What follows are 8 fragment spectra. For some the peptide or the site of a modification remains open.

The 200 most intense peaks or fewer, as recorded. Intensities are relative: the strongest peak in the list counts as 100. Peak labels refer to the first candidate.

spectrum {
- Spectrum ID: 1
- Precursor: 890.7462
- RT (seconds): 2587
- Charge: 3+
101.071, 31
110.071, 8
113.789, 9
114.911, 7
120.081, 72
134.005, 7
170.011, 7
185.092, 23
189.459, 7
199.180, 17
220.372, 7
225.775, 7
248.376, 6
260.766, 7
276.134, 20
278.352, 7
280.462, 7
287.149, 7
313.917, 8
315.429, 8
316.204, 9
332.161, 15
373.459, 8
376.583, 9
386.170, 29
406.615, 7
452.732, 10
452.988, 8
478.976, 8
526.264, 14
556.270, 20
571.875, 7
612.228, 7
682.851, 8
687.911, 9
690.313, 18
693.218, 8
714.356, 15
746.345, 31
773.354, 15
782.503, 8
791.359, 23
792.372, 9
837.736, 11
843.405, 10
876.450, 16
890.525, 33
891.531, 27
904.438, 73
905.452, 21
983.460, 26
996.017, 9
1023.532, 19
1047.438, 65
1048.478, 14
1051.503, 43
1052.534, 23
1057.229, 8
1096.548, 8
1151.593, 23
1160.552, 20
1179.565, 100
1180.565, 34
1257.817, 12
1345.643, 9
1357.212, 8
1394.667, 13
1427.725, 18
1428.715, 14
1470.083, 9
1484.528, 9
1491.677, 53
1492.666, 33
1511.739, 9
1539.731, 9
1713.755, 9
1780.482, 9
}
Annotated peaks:
- imm. Q, 101.071
- imm. H, 110.071
- imm. F, 120.081
- int PS, 185.092
- int FQ, 276.134
- b2-17, 287.149
- int PSF, 332.161
- y3, 386.170
- b8^2, 526.264
- y5, 556.270
- b5, 690.313
- y7, 714.356
- y14^2, 746.345
- b6-18, 773.354
- b6, 791.359
- b7, 904.438
- y10, 1047.438
- b8, 1051.503
- y11, 1160.552
- b9, 1179.565
- b9+i, 1180.565
- b11-18, 1345.643
- y14, 1491.677
ID: FRC[Carbamidomethyl]PETLFQPSFIGM[Oxidation]ESAGIHET (confidence 90%)
Theoretical neutral mass: 2669.2254 Da
Backbone bonds with an ion: 10 of 22
Neutral mass: 2669.217 Da
Order taken from the database: F1-E5, P10-F12, G14-E16, S17-A18, G19-I20, H21-T23

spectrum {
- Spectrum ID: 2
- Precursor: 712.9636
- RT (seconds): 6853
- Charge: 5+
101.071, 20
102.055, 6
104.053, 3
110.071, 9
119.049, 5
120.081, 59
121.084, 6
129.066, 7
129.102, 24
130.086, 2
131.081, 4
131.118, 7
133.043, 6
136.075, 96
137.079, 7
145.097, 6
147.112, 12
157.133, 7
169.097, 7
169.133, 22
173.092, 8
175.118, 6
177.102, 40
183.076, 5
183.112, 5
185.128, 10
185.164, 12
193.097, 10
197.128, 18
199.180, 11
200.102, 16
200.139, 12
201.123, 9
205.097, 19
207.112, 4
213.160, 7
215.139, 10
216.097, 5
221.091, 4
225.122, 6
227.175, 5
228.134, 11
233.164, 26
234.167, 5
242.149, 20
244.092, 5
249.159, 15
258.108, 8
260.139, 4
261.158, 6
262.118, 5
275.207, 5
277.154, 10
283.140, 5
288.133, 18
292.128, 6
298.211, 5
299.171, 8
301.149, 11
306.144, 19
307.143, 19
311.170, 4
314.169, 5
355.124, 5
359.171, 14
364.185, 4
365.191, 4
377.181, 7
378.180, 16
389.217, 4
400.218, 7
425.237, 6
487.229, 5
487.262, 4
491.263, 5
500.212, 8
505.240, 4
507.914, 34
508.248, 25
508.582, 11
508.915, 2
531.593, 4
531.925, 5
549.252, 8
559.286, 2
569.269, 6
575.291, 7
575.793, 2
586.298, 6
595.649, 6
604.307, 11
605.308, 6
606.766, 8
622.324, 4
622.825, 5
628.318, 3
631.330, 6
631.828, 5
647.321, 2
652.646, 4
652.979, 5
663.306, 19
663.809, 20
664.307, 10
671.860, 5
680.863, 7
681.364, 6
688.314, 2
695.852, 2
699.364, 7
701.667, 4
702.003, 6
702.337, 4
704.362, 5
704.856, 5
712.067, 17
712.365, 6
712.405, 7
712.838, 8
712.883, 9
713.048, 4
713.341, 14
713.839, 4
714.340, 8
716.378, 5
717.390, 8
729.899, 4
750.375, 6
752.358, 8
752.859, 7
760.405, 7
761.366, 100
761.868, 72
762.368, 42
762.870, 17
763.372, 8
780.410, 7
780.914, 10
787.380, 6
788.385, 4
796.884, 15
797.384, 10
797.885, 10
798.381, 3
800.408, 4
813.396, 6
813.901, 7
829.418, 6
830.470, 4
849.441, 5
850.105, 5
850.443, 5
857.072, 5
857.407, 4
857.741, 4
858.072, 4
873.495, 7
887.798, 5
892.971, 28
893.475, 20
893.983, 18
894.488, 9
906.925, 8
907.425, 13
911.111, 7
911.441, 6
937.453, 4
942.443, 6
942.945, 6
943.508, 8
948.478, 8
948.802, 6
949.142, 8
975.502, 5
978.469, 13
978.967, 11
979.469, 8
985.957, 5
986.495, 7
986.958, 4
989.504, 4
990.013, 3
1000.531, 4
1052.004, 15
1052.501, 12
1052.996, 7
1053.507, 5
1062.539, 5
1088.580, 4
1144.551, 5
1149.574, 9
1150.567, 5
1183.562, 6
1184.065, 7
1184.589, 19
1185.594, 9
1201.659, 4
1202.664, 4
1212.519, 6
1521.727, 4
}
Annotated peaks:
- imm. Q, 101.071
- imm. H, 110.071
- imm. F, 120.081
- imm. F+i, 121.084
- int AG, 129.066
- y1-18, 129.102
- y1-17, 130.086
- imm. C(cam), 133.043
- imm. Y, 136.075
- imm. Y+i, 137.079
- int TA-28, 145.097
- y1, 147.112
- int IA-28, 157.133
- int AP, 169.097
- int PV-28, 169.133
- int TA, 173.092
- a2, 177.102
- int IS-18, 183.112
- int IA, 185.128
- int VI-28, 185.164
- int GY-28, 193.097
- int PV, 197.128
- int II-28, 199.180
- int AQ, 200.102
- int QV-28, 200.139
- int IS, 201.123
- b2, 205.097
- int VI, 213.160
- int SAG, 216.097
- int GY, 221.091
- int II, 227.175
- int QV, 228.134
- int QI, 242.149
- int PGQ, 283.140
- b3-18, 288.133
- int AGY, 292.128
- int AQV, 299.171
- int TAQ, 301.149
- b3, 306.144
- y2, 307.143
- b4-18, 359.171
- int LNH, 365.191
- b4, 377.181
- y3, 378.180
- int TAQV, 400.218
- int PVLD, 425.237
- b5-18, 487.229
- y4, 491.263
- b5, 505.240
- y13^3, 507.914
- y13^3+i, 508.248
- y13^3+2i, 508.582
- y13^3+3i, 508.915
- y14^3, 531.593
- y14^3+i, 531.925
- y9^2, 549.252
- b6-18, 586.298
- b6, 604.307
- b6+i, 605.308
- y10^2, 606.766
- y5, 628.318
- y11^2, 663.306
- y11^2+i, 663.809
- y11^2+2i, 664.307
- y6, 699.364
- b7, 717.390
- b14-18^2, 729.899
- y13-18^2, 752.358
- y13-18^2+i, 752.859
- y13^2, 761.366
- y13^2+i, 761.868
- y13^2+2i, 762.368
- y13^2+3i, 762.870
- y14^2, 796.884
- y14^2+i, 797.384
- y14^2+2i, 797.885
- y14^2+3i, 798.381
- y7, 800.408
- b8, 830.470
- y16^2, 906.925
- y16^2+i, 907.425
- y17^2, 942.443
- y17^2+i, 942.945
- y26^3, 948.478
- y18^2, 985.957
- y22^2, 1183.562
- y22^2+i, 1184.065
- y10, 1212.519
- y13, 1521.727
ID: GFTAQVIILNHPGQISAGYAPVLDC[Carbamidomethyl]HTAHIAC[Carbamidomethyl]K at M+1 (confidence 70%) / GFTAQVIILN[Deamidated]HPGQISAGYAPVLDC[Carbamidomethyl]HTAHIAC[Carbamidomethyl]K (confidence 15%)
A deamidated peptide is hard to tell from a heavier isotope of the unmodified one.
Neutral mass: 3559.782 Da (M+1 peak)

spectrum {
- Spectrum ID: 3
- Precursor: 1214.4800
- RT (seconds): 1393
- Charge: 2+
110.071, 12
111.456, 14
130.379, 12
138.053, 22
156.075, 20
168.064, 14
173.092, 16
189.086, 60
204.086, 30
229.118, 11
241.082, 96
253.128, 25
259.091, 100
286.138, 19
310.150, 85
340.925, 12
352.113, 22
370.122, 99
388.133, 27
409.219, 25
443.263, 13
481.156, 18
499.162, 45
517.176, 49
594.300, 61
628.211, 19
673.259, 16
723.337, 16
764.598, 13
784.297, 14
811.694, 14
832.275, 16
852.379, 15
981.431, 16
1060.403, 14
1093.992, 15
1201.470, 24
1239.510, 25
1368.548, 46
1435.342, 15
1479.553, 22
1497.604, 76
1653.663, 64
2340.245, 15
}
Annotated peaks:
- imm. H, 110.071
- y1, 156.075
- int VE, 229.118
- b2-18, 241.082
- y2, 253.128
- b2, 259.091
- int EGV, 286.138
- y3, 310.150
- b3-18, 370.122
- b3, 388.133
- y4, 409.219
- b4-18, 499.162
- b4, 517.176
- y7, 594.300
- b5-18, 628.211
- y8, 723.337
- b7, 832.275
- y9, 852.379
- y10, 981.431
- b9, 1060.403
- y12, 1239.510
- y13, 1368.548
- y14, 1497.604
- y16, 1653.663
ID: EEEEEEGVEEEEEEEGGAVGPH (confidence 99%)
Theoretical neutral mass: 2426.9357 Da
Backbone bonds with an ion: 16 of 21
Neutral mass: 2426.945 Da
Order taken from the database: G16-A18

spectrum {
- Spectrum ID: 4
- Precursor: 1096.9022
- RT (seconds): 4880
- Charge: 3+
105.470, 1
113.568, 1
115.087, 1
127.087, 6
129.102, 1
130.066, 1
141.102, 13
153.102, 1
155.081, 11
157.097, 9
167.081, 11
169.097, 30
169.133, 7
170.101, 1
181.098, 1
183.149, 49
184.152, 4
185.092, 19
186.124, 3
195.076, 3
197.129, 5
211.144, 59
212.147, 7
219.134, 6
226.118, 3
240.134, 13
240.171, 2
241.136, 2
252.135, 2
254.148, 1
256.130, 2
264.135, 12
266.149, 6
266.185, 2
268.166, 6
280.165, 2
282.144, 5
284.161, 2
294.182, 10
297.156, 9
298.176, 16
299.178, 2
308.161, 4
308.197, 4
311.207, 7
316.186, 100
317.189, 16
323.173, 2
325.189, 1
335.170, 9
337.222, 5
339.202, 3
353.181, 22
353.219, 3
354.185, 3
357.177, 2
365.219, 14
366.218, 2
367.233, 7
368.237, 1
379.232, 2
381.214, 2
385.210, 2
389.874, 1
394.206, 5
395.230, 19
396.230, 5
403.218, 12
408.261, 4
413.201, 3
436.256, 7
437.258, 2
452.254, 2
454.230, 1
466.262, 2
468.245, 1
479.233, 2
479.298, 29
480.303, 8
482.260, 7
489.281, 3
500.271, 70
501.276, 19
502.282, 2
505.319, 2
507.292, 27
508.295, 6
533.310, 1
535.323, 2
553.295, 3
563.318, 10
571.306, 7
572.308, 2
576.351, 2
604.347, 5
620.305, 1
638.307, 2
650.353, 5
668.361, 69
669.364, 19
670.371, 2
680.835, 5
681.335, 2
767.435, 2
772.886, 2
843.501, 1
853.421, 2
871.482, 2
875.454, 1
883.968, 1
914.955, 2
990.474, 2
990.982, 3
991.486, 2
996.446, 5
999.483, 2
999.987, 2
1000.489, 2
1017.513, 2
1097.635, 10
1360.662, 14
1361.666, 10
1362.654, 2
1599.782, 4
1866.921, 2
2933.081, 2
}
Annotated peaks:
- a2, 127.087
- int PA-28, 141.102
- b2, 155.081
- int PS-28, 157.097
- int PS-18, 167.081
- int PA, 169.097
- int PV-28, 169.133
- int PA+i, 170.101
- int PL-28, 183.149
- int PL-28+i, 184.152
- int PS, 185.092
- int PV, 197.129
- int PL, 211.144
- int PL+i, 212.147
- y2, 219.134
- int QP, 226.118
- int PAA, 240.134
- a3, 240.171
- int PAA+i, 241.136
- int APS, 256.130
- int PSP-18, 264.135
- int APP, 266.149
- b3, 268.166
- int PSP, 282.144
- int SPV, 284.161
- int PPV, 294.182
- y3-18, 298.176
- y3-18+i, 299.178
- int PLP, 308.197
- y3, 316.186
- y3+i, 317.189
- a4, 337.222
- int PAPS, 353.181
- int LPAA, 353.219
- int PAPS+i, 354.185
- b4, 365.219
- b4+i, 366.218
- int PLPA, 379.232
- int PSPV, 381.214
- y4-18, 385.210
- int PSPL, 395.230
- int PSPL+i, 396.230
- y4, 403.218
- a5, 408.261
- b5, 436.256
- b5+i, 437.258
- int PSPVS, 468.245
- a6, 479.298
- a6+i, 480.303
- y5-18, 482.260
- b6-18, 489.281
- y5, 500.271
- y5+i, 501.276
- y5+2i, 502.282
- b6, 507.292
- b6+i, 508.295
- int PAAPPV, 533.310
- y6-18, 553.295
- int PAPSPL, 563.318
- y6, 571.306
- y6+i, 572.308
- a7, 576.351
- b7, 604.347
- y7-18, 650.353
- y7, 668.361
- y7+i, 669.364
- y7+2i, 670.371
- y8, 767.435
- b20-17^2, 1017.513
ID: GPLPAAPPVAPERQPSWDPSPVSSTVPAPSPLS (confidence 90%)
Theoretical neutral mass: 3287.6826 Da
Backbone bonds with an ion: 13 of 32
Neutral mass: 3287.685 Da
Order taken from the database: G1-P2, P8-T25, L32-S33

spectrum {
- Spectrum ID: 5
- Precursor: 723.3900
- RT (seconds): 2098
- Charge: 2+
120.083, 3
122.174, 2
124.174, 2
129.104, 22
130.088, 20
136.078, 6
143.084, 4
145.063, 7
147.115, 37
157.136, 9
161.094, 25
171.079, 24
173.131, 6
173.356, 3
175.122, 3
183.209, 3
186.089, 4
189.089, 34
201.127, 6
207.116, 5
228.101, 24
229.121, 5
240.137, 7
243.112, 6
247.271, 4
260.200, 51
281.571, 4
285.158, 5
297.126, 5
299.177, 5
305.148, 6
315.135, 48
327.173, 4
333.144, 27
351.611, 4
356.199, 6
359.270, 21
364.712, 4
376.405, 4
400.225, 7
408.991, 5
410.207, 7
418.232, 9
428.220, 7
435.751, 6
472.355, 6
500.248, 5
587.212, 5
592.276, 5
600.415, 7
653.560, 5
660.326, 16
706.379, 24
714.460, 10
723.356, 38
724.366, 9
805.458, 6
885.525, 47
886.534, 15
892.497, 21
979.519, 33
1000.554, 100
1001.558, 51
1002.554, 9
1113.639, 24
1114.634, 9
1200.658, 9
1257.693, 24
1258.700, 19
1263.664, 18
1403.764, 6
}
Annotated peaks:
- y1-18, 129.104
- y1-17, 130.088
- int SG, 145.063
- y1, 147.115
- a2, 161.094
- b2-18, 171.079
- int SI-28, 173.131
- b2, 189.089
- int SI, 201.127
- b3-18, 228.101
- int ID, 229.121
- int NQ, 243.112
- y2, 260.200
- a4, 305.148
- b4-18, 315.135
- b4, 333.144
- int NQL, 356.199
- y3, 359.270
- b5-18, 428.220
- y4, 472.355
- y5, 600.415
- y6, 714.460
- y8, 885.525
- y8+i, 886.534
- y9, 1000.554
- y9+i, 1001.558
- y9+2i, 1002.554
- y10, 1113.639
- y10+i, 1114.634
- y12, 1257.693
- y12+i, 1258.700
ID: TSGSIDGNNQLVIK (confidence 99%)
Theoretical neutral mass: 1444.7522 Da
Backbone bonds with an ion: 10 of 13
Neutral mass: 1444.765 Da
Order taken from the database: T1-S2, G3-S4, G7-N8

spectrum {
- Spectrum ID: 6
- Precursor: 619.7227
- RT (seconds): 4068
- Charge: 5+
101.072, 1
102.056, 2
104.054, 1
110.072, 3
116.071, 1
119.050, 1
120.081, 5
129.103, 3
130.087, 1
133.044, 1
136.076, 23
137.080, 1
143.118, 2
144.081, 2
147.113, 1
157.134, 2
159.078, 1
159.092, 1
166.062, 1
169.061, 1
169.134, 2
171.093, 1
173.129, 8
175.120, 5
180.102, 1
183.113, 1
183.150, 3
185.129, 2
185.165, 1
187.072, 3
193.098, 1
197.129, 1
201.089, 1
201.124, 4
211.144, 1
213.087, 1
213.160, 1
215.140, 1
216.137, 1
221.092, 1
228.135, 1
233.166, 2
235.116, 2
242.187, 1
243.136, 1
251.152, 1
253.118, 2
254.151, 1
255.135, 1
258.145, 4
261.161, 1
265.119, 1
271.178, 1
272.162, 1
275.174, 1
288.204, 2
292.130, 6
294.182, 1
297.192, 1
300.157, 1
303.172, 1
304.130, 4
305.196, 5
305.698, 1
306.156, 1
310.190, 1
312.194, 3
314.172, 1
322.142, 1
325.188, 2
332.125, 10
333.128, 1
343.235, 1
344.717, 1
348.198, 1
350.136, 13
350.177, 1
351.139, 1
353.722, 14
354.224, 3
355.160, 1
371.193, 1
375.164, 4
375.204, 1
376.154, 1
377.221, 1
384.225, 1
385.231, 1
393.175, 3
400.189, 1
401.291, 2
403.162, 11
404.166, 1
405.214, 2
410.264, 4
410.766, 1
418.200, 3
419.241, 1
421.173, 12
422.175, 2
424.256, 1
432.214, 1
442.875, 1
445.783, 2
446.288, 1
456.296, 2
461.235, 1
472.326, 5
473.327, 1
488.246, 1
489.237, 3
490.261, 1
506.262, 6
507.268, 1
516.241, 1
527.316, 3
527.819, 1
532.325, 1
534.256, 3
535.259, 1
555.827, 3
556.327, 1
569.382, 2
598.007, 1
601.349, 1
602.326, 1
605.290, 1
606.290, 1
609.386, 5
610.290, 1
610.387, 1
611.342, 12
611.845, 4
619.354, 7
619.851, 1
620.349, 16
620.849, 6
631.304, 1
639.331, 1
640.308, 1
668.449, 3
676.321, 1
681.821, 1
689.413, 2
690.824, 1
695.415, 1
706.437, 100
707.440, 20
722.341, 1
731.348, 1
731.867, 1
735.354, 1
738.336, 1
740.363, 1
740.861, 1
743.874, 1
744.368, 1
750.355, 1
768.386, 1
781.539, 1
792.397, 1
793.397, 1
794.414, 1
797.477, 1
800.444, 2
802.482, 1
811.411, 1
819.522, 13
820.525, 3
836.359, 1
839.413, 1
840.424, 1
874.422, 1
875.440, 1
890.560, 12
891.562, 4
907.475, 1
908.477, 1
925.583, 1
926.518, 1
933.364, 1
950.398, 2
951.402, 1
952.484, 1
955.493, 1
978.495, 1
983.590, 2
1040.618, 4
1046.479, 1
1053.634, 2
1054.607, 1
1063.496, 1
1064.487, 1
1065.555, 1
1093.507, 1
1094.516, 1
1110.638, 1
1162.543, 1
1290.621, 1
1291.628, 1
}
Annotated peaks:
- imm. E, 102.056
- imm. M, 104.054
- imm. H, 110.072
- imm. Y, 136.076
- imm. Y+i, 137.080
- int AL-28, 157.134
- b2, 159.078
- int EG-18, 169.061
- int VP-28, 169.134
- int VT-28, 173.129
- y1, 175.120
- int VT-18, 183.113
- int PI-28, 183.150
- int AL, 185.129
- int IV-28, 185.165
- int EG, 187.072
- int GY-28, 193.098
- int VP, 197.129
- int VT, 201.124
- int PI, 211.144
- int IV, 213.160
- int GY, 221.092
- int HI, 251.152
- b3-18, 254.151
- int GVT, 258.145
- y2-17, 271.178
- b3, 272.162
- y2, 288.204
- int GYA, 292.130
- y5^2, 305.196
- y5^2+i, 305.698
- int PHA, 306.156
- int YEG-18, 332.125
- int YEG-18+i, 333.128
- int YEG, 350.136
- int YEG+i, 351.139
- y6^2, 353.722
- y6^2+i, 354.224
- y3, 401.291
- int GYAL, 405.214
- y7^2, 410.264
- y7^2+i, 410.766
- int ALPH, 419.241
- int EGYA, 421.173
- int EGYA+i, 422.175
- y8^2, 445.783
- y8^2+i, 446.288
- y4, 472.326
- y4+i, 473.327
- y9^2, 527.316
- y9^2+i, 527.819
- int PHAIL, 532.325
- y10^2, 555.827
- y10^2+i, 556.327
- y5, 609.386
- y5+i, 610.387
- y11-18^2, 611.342
- y11-18^2+i, 611.845
- y6-17, 689.413
- y6, 706.437
- y6+i, 707.440
- y7, 819.522
- y7+i, 820.525
- y8, 890.560
- y8+i, 891.562
- y10, 1110.638
ID: TGIVMDSGDGVTHIVPIYEGYALPHAILR (confidence 90%)
Theoretical neutral mass: 3093.5957 Da
Backbone bonds with an ion: 12 of 28
Neutral mass: 3093.577 Da
Order taken from the database: T1-G2, V4-E19

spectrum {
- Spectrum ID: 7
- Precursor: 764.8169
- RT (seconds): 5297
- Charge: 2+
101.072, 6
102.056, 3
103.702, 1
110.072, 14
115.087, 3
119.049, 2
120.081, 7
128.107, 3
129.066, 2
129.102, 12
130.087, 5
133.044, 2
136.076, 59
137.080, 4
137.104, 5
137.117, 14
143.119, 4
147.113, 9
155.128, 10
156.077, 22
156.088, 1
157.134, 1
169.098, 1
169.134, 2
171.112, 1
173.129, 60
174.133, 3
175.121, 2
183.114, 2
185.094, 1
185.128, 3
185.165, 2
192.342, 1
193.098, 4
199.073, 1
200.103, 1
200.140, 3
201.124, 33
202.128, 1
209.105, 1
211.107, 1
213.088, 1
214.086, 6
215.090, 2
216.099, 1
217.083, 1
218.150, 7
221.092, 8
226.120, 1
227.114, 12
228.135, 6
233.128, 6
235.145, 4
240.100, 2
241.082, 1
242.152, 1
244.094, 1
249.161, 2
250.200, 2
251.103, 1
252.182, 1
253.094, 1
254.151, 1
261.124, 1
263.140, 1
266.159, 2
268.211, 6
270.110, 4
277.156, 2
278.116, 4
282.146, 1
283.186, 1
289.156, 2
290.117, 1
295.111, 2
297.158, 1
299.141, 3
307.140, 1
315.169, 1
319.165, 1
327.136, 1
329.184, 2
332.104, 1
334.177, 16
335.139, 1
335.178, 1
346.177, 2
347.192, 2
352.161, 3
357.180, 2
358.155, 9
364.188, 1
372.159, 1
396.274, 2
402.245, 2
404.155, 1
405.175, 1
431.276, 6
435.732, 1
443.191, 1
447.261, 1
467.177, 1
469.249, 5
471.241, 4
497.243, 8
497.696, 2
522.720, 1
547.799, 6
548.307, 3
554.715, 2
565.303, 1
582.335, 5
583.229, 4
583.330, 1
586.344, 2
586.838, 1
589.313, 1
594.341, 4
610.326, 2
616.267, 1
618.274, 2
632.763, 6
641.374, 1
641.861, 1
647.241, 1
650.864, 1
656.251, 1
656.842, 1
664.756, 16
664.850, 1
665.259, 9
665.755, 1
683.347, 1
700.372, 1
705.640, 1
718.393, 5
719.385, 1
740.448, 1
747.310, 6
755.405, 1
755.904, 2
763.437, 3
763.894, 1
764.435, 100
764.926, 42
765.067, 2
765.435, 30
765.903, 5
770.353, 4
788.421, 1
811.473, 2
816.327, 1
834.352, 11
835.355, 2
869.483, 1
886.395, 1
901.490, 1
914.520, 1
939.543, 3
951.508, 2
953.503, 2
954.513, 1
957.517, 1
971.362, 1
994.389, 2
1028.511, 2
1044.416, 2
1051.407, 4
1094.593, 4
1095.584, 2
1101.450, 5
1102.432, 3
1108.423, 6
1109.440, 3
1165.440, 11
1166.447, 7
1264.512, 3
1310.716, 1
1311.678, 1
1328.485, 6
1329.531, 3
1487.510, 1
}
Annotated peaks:
- imm. E, 102.056
- imm. H, 110.072
- imm. C(cam), 133.044
- imm. Y, 136.076
- imm. Y+i, 137.080
- y1, 156.077
- a2, 173.129
- a2+i, 174.133
- b2-18, 183.114
- int YG-28, 193.098
- int SE-18, 199.073
- b2, 201.124
- b2+i, 202.128
- y2-18, 209.105
- int SE, 217.083
- int YG, 221.092
- y2, 227.114
- int VY-28, 235.145
- int VY, 263.140
- int YGG, 278.116
- int GGGC[Carbamidomethyl], 332.104
- b3-18, 346.177
- y3, 358.155
- b3, 364.188
- y4, 471.241
- y8^2, 497.696
- y10-64^2, 522.720
- y10^2, 554.715
- y11^2, 583.229
- y5, 618.274
- y12-64^2, 632.763
- y12^2, 664.756
- y12^2+i, 665.259
- y12^2+2i, 665.755
- y6, 747.310
- y7-64, 770.353
- y7-18, 816.327
- y7, 834.352
- y7+i, 835.355
- y8, 994.389
- y9, 1051.407
- y11-64, 1101.450
- y10, 1108.423
- y11, 1165.440
- y11+i, 1166.447
- y12-64, 1264.512
- y12, 1328.485
ID: TVYGGGC[Carbamidomethyl]SEM[Oxidation]LMAH (confidence 99%)
Theoretical neutral mass: 1527.6156 Da
Backbone bonds with an ion: 12 of 13
Neutral mass: 1527.619 Da
Order taken from the database: T1-V2

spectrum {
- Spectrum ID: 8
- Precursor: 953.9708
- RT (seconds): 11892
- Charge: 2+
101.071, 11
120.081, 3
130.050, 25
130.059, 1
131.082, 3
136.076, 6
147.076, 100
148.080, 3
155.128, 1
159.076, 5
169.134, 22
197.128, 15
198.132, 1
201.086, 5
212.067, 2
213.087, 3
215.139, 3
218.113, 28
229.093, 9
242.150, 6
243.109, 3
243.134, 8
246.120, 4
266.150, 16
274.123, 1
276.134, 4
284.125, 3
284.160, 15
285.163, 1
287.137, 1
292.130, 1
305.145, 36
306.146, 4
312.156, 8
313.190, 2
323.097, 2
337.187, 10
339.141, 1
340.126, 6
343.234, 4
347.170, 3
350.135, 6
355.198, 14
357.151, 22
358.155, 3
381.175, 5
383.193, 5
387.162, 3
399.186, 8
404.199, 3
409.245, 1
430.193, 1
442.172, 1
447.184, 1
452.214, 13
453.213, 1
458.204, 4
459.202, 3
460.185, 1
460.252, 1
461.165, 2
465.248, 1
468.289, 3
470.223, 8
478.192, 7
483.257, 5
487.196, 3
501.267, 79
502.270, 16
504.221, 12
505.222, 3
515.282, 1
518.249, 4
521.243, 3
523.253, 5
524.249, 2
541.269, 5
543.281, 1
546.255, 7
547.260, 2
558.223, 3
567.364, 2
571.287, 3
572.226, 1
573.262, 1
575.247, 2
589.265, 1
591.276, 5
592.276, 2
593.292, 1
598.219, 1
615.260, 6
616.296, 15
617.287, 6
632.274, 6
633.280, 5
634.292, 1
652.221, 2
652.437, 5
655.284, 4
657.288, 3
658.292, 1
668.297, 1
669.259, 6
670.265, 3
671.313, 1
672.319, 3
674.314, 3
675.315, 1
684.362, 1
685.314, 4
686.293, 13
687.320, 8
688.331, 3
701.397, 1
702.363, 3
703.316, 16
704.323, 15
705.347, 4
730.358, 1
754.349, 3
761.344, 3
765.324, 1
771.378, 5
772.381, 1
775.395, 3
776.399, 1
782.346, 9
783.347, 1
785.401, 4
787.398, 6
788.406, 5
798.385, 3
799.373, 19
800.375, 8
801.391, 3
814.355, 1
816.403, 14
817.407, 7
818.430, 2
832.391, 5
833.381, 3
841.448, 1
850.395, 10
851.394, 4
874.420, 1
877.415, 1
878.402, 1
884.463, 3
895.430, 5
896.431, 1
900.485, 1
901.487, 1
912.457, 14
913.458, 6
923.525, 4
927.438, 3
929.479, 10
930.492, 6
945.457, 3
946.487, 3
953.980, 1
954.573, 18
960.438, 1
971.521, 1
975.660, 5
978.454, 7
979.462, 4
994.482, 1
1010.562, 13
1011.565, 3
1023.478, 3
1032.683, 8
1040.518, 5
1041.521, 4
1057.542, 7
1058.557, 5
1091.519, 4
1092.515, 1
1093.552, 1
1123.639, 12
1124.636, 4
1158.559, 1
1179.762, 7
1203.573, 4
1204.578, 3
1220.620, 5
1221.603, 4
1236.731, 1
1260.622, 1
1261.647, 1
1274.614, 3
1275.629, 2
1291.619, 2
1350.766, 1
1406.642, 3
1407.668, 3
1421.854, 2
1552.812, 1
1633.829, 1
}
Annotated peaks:
- imm. Q, 101.071
- imm. F, 120.081
- y1-17, 130.050
- int SA-28, 131.082
- imm. Y, 136.076
- y1, 147.076
- y1+i, 148.080
- int SA, 159.076
- int PV-28, 169.134
- int PV, 197.128
- int PV+i, 198.132
- y2-17, 201.086
- b2-17, 212.067
- int DP, 213.087
- y2, 218.113
- b2, 229.093
- int LQ, 242.150
- int NQ, 243.109
- int PVS-18, 266.150
- int QF, 276.134
- int ADP, 284.125
- int PVS, 284.160
- int PVS+i, 285.163
- y3-18, 287.137
- int QY, 292.130
- y3, 305.145
- y3+i, 306.146
- int DPV, 312.156
- int QAL, 313.190
- b3-18, 339.141
- b3-17, 340.126
- int FQA, 347.170
- int YAD, 350.135
- int PVSA, 355.198
- b3, 357.151
- b3+i, 358.155
- int ADPV, 383.193
- int DPVS, 399.186
- int YADP, 447.184
- int FQAL, 460.252
- int QYAD, 478.192
- y5-18, 483.257
- b4-17, 487.196
- y5, 501.267
- y5+i, 502.270
- b4, 504.221
- b4+i, 505.222
- y6, 616.296
- b5, 632.274
- b6-17, 686.293
- b6, 703.316
- b6+i, 704.323
- a7, 788.406
- b7-18, 798.385
- b7-17, 799.373
- b7-17+i, 800.375
- b7, 816.403
- b7+i, 817.407
- y8-18, 832.391
- y8, 850.395
- y8+i, 851.394
- a8, 901.487
- b8-17, 912.457
- b8-17+i, 913.458
- b8, 929.479
- precursor-17^2, 945.457
- y9-18, 960.438
- y9, 978.454
- y9+i, 979.462
- b9-17, 1040.518
- b9-17+i, 1041.521
- b9, 1057.542
- b10-17, 1203.573
- b10-17+i, 1204.578
- b11-17, 1274.614
- b11-17+i, 1275.629
ID: NNQFQALLQYADPVSAQ (confidence 99%)
Theoretical neutral mass: 1905.9221 Da
Backbone bonds with an ion: 13 of 16
Neutral mass: 1905.927 Da
Order taken from the database: Y10-A11, P13-V14

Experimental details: Sample origin: Homo sapiens. Peptides were fragmented with HCD.